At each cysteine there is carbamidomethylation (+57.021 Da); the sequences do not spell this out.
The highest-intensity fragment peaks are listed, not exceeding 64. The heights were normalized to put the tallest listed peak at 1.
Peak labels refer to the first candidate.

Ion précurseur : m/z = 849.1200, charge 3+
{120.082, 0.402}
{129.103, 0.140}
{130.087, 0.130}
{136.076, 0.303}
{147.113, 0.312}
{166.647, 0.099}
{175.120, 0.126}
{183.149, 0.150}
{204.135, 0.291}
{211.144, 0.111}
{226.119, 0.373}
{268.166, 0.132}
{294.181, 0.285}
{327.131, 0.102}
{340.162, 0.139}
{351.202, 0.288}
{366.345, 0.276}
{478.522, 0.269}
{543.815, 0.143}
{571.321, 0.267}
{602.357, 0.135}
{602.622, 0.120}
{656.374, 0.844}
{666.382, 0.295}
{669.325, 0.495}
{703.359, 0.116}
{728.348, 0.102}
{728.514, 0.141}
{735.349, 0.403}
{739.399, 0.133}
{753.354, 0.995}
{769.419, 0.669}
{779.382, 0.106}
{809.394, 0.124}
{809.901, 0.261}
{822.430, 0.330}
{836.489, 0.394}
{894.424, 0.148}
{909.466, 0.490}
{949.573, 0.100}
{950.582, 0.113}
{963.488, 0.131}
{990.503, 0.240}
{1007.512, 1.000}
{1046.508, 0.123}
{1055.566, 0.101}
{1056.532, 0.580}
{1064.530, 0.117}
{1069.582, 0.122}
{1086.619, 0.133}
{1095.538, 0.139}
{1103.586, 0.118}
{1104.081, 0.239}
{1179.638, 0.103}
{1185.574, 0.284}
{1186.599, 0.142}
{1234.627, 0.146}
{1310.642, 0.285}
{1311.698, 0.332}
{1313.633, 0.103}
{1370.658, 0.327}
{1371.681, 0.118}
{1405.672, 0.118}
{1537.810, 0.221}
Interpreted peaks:
147.113 → y1 +K
204.135 → y2 +G
351.202 → y3 +F
268.166 → y5(2+) +AL
836.489 → y8 +SLT
949.573 → y9 +L
1086.619 → y10 +H
543.815 → y10(2+)
656.374 → y12(2+) +PQ
1537.810 → y14 +PE
769.419 → y14(2+)
1103.586 → y20(2+)
211.144 → b2 +IP
1007.512 → b9
129.103 → y1-H2O
130.087 → y1-NH3
990.503 → b9-NH3
1313.633 → b12-NH3
183.149 → a2
340.162 → internal QPN
120.082 → immonium F
950.582 → y9 M+1
1104.081 → y20(2+) M+1
Peptide matches:
* IPQPNQTLDPEPQHLSLTALFGK picked at isotope +1 (moderate, 65%)
* IPQPN(deam)QTLDPEPQHLSLTALFGK (very low, 15%)
* IPQPNQ(deam)TLDPEPQHLSLTALFGK (very low, 5%)
* none of these (very low, 15%)
Source protein: mRNA-decapping enzyme 1B (DCP1B, Q8IZD4) | Protein positions: 212-234 | Protein's organism: Homo sapiens | Neutral mass: 2544.338 Da (M+1 peak)

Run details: Organism of origin: Homo sapiens. Conditions of this sample: run type: fraction series; strain: HEK293; material: cells; dose: 25 µg peptide; fraction: 03. The proteins underwent trypsin digestion. For these spectra the fragmentation method was HCD.